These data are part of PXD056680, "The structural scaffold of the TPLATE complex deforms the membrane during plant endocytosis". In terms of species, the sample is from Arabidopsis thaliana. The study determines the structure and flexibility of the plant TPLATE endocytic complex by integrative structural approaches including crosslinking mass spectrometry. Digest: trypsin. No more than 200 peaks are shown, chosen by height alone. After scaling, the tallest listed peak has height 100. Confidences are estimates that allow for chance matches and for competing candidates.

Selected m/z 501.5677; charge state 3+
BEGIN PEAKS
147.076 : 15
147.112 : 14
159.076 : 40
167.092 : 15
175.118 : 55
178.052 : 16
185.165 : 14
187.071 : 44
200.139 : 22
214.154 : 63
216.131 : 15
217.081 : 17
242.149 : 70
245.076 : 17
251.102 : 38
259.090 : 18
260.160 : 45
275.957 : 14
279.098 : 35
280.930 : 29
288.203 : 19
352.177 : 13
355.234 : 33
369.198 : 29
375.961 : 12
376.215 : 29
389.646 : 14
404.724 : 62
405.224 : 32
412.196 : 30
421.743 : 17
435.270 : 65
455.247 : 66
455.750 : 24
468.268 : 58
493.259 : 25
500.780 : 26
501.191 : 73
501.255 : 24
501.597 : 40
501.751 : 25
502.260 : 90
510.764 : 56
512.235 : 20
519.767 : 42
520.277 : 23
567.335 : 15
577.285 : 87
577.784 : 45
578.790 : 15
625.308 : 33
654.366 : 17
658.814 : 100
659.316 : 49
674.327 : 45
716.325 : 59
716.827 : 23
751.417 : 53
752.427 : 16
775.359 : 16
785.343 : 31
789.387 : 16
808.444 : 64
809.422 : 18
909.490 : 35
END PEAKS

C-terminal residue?
R = arginine.

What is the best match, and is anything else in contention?
  ADYDETGPSVVH(+57.02)R (confidence 90%)

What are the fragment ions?
159.08 a(2)+ | 175.12 y(1)+ | 187.07 b(2)+ | 217.08 int DE-CO | 245.08 int DE | 251.10 int DY-CO | 279.10 int DY | 352.18 y(2)-NH3+ | 369.20 y(2)+ | 376.22 y(6)++ | 404.72 y(7)++ | 405.22 y(7)++ M+1 | 455.25 y(8)++ | 455.75 y(8)++ M+1 | 468.27 y(3)+ | 510.76 y(9)-H2O++ | 519.77 y(9)++ | 567.34 y(4)+ | 577.29 y(10)++ | 577.78 y(10)++ M+1 | 654.37 y(5)+ | 658.81 y(11)++ | 659.32 y(11)++ M+1 | 716.33 y(12)++ | 716.83 y(12)++ M+1 | 751.42 y(6)+ | 752.43 y(6)+ M+1 | 808.44 y(7)+ | 909.49 y(8)+

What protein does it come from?
Actin-related protein 7 (ARP7, Q8L4Y5), residues 348 to 360; the same sequence is also encoded elsewhere (other genes: 1).

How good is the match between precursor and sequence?
The m/z calculates to 501.5672, so the error is +1.0 ppm.